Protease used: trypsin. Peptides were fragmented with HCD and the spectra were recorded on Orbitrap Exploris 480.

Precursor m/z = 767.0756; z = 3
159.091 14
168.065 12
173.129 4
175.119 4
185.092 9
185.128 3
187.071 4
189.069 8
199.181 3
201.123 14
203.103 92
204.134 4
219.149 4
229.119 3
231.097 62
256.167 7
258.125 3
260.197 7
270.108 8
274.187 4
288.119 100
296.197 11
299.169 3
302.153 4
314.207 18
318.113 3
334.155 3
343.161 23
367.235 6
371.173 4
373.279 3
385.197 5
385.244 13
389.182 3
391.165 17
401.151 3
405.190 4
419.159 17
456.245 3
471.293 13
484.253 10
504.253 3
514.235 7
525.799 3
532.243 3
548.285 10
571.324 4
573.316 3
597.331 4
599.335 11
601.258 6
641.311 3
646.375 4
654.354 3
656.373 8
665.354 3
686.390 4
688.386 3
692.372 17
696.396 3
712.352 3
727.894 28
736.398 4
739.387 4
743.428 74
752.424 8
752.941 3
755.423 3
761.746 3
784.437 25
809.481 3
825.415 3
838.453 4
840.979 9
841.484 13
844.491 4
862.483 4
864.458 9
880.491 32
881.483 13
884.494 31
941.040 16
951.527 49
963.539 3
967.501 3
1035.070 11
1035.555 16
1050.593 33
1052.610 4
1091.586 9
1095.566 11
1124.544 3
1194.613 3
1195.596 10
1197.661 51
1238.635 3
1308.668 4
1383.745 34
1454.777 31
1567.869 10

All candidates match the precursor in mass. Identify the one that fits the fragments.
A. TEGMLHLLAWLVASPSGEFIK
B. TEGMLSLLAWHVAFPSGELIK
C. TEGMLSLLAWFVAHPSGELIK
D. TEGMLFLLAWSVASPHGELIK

C, sequence TEGMLSLLAWFVAHPSGELIK. Number of matched b and y ions: 10 for A, 20 for B, 24 for C and 14 for D.

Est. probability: 0.99
Marked peaks:
  260.20 y2
  373.28 y3
  646.38 y6
  743.43 y7
  880.49 y8
  951.53 y9
  1050.59 y10
  525.80 y10^2+
  1197.66 y11
  599.34 y11^2+
  1383.75 y12
  692.37 y12^2+
  1454.78 y13
  727.89 y13^2+
  1567.87 y14
  784.44 y14^2+
  840.98 y15^2+
  884.49 y16^2+
  941.04 y17^2+
  1035.07 y19^2+
  231.10 b2
  288.12 b3
  419.16 b4
  532.24 b5
  862.48 y8-H2O
  270.11 b3-H2O
  401.15 b4-H2O
  514.24 b5-H2O
  601.26 b6-H2O
  203.10 a2
  391.17 a4
  173.13 int. LS-CO
  185.09 int. PS
  185.13 int. LA
  187.07 int. EG
  189.07 int. GM
  201.12 int. LS
  258.13 int. AW
  296.20 int. LSL-H2O
  302.15 int. GML
  314.21 int. LSL
  318.11 int. EGM
  334.16 int. WF
  385.24 int. SLLA
  389.18 int. GMLS
  405.19 int. AWF
  159.09 imm W
  841.48 y15^2+ isotope
Another precursor seems to contribute: AALVGVEQDVLLGAVQAYLDVR (3+), giving y1 175.12, b3 256.17, y2 274.19, y6 736.40, y7 864.46, y10 1091.59